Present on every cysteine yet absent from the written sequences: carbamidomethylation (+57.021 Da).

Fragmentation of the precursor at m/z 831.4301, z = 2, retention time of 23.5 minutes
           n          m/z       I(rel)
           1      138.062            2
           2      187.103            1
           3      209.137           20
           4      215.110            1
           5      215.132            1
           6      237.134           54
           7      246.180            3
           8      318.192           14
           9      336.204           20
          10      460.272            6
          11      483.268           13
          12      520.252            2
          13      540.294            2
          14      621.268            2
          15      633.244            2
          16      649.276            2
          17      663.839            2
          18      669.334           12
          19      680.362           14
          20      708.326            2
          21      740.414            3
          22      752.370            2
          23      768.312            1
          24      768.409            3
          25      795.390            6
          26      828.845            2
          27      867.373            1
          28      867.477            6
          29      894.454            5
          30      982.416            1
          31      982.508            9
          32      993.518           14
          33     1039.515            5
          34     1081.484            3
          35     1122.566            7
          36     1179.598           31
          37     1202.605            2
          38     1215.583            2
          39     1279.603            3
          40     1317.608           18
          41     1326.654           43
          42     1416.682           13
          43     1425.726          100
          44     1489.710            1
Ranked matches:
1. HVVFGEVVDGYDVVK (99%)
Modified residues: none
Chemical formula: C77H116N18O23
Calculated mass: 1660.8461 Da
Precursor mass error: -0.3 ppm
Matched intensity: 92%
Neutral mass: 1660.846 Da
Order not shown by the fragments: H1-V2, V14-K15
Assigned peaks: 209.137 a(2) | 237.134 b(2) | 246.180 y(2) | 318.192 b(3)-H2O | 336.204 b(3) | 460.272 y(4) | 483.268 b(4) | 540.294 b(5) | 663.839 y(12)^2 | 669.334 b(6) | 680.362 y(6) | 740.414 a(7) | 768.409 b(7) | 795.390 y(7) | 867.477 b(8) | 894.454 y(8) | 982.508 b(9) | 993.518 y(9) | 1039.515 b(10) | 1122.566 y(10) | 1179.598 y(11) | 1202.605 b(11) | 1317.608 b(12) | 1326.654 y(12) | 1416.682 b(13) | 1425.726 y(13)

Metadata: The sample: organism: Schwanniomyces etchellsii; strain: CECT 11406; material: yeast cells. Peptides were produced with trypsin as the protease. Spectrometer: TripleTOF 6600+.